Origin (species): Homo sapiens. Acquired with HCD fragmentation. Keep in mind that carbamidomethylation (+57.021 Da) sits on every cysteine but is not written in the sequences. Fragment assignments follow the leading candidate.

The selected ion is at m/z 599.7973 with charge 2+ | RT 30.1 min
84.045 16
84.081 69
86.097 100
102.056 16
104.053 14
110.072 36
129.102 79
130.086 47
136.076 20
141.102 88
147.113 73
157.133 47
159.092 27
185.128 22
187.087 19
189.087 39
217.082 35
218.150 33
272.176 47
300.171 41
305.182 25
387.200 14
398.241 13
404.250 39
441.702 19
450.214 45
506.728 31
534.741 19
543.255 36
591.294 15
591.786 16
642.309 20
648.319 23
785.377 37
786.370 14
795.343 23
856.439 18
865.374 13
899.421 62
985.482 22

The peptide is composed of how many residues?
Residue count: 10.

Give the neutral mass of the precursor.
Neutral mass: 1197.580 Da; formula: (m/z − 1.00728) × 2.

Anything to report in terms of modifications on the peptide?
Negative.

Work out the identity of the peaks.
{"E-18 immonium": 84.045, "K-17 immonium": 84.081, "L/I immonium": 86.097, "E immonium": 102.056, "H immonium": 110.072, "y1-18": 129.102, "y1-17": 130.086, "y1": 147.113, "W immonium": 159.092, "y2": 218.150, "a2": 272.176, "b2": 300.171, "y3": 305.182, "y4": 404.250, "y8-17^2": 441.702, "y8^2": 450.214, "y9-17^2": 534.741, "y9^2": 543.255, "y6": 648.319, "y7": 785.377, "b6": 795.343, "y8": 899.421}

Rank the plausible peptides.
LWNHEDVSAK
Estimated probability: 99%
Close rivals: none in contention